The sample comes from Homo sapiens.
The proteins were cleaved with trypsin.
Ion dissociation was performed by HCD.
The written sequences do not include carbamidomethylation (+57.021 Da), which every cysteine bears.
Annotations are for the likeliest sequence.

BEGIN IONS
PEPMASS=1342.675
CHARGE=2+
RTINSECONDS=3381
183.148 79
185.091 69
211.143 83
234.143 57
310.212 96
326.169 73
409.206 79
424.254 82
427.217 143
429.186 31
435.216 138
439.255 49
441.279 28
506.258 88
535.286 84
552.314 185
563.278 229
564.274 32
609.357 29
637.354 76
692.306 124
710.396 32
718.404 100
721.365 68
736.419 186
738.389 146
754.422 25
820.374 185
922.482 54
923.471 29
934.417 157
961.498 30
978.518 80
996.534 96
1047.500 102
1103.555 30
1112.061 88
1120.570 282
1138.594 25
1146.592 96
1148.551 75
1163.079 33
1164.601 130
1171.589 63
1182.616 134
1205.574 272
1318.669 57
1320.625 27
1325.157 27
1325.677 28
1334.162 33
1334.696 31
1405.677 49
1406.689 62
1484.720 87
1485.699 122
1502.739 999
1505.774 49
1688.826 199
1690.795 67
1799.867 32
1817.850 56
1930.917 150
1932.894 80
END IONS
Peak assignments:
1502.739	y16+
1120.570	y22++
1205.574	y13+
563.278	y6+
1688.826	y17+
736.419	b7-H2O+
820.374	y9+
552.314	internal PLVNQ
934.417	y10+
1930.917	y19+
738.389	internal PLVNQW
427.217	b4-H2O+
435.216	y4+
1182.616	b10+
1164.601	b10-H2O+
1485.699	y16-NH3+
1047.500	y11+
996.534	b9+
310.212	internal PLV
1112.061	y22-NH3++
506.258	y5+
1484.720	y16-H2O+
211.143	internal PL
424.254	internal PLVN
978.518	b9-H2O+
183.148	internal PL-CO
637.354	b6-H2O+
1148.551	y12+
326.169	b3-H2O+
185.091	internal PS
1406.689	y15+ iso1
1318.669	y14+
234.143	y2+
1405.677	y15+
1334.162	prec-NH3++
1799.867	y18-NH3+
429.186	internal NQW
754.422	b7+
Possible peptides:
#1 ELTTPLVNQWPSLGTLNGAEGASNSK - 0.99
Explained intensity: 79%; Cleavages seen: 15 of 25; Protein match: RUN domain-containing protein 3A (RUNDC3A, Q59EK9); Protein positions: 335-360; Species: Homo sapiens; Order not fixed by the main ion series: E1-T4, P5-V7, N8-Q9, G18-E20, S23-N24, S25-K26